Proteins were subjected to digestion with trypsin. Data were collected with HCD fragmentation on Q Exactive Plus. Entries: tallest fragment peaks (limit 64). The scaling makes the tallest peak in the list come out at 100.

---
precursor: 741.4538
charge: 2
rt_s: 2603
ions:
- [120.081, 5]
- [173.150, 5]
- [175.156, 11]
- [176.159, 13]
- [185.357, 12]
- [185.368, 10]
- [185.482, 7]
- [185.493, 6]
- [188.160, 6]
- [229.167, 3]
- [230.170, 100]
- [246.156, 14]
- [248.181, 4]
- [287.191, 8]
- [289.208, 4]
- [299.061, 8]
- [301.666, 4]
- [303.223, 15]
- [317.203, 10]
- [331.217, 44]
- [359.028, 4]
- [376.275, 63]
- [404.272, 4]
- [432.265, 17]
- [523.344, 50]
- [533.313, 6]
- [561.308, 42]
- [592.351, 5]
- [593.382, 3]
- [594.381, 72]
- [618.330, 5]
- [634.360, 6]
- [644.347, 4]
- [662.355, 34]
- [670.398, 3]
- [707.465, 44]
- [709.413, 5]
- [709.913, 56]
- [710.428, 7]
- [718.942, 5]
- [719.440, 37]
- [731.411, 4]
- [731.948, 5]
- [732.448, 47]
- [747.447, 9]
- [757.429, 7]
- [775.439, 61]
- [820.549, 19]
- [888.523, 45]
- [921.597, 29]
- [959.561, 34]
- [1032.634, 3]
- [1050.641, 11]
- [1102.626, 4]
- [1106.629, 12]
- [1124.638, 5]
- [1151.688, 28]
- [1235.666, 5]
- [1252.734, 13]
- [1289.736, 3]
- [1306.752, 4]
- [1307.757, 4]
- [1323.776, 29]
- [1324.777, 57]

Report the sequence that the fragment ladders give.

The precursor ion (m/z 741.4538, charge 2+) has a neutral mass of 1480.893 Da.

With water plus a proton (19.018) as the starting point, the y ladder from the C-terminus reads:
y1 376.275: +357.257 = K(+229.16)
y2 523.344: +147.069 = F
y3 594.381: +71.037 = A
y4 707.465: +113.084 = L/I
y5 820.549: +113.084 = L/I
y6 921.597: +101.048 = T
y7 1050.641: +129.044 = E
y8 1151.688: +101.047 = T
How far from the last y ion to MH+? 330.21 = T with the terminal +229.16

b series, read from the N-terminus, starting from a proton (1.007):
b1 331.217: +330.210 = T with the terminal +229.16
b2 432.265: +101.048 = T
b3 561.308: +129.043 = E
b4 662.355: +101.047 = T
b5 775.439: +113.084 = L/I
b6 888.523: +113.084 = L/I
b7 959.561: +71.038 = A
b8 1106.629: +147.068 = F
Taking water and the last b ion from MH+ leaves 357.26 = K(+229.16)

[TMT6plex]-TTETLIAFK[TMT6plex], calculated mass 1480.891 Da, is the peptide that was matched. The masses do not tell L from I, so that choice is not read from the ladders.

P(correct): 99%
Marked peaks: 376.275 (y1 +K[TMT6plex]), 523.344 (y2 +F), 594.381 (y3 +A), 707.465 (y4 +I), 820.549 (y5 +L), 921.597 (y6 +T), 1050.641 (y7 +E), 1151.688 (y8 +T), 331.217 (b1 +[TMT6plex]-T), 432.265 (b2 +T), 561.308 (b3 +E), 662.355 (b4 +T), 775.439 (b5 +L), 888.523 (b6 +I), 959.561 (b7 +A), 1106.629 (b8 +F), 1032.634 (y7-18), 644.347 (b4-18), 757.429 (b5-18), 303.223 (a1), 404.272 (a2), 533.313 (a3), 634.360 (a4), 747.447 (a5), 732.448 (precursor-18(2+)), 120.081 (immonium F), 230.170 (tag ion)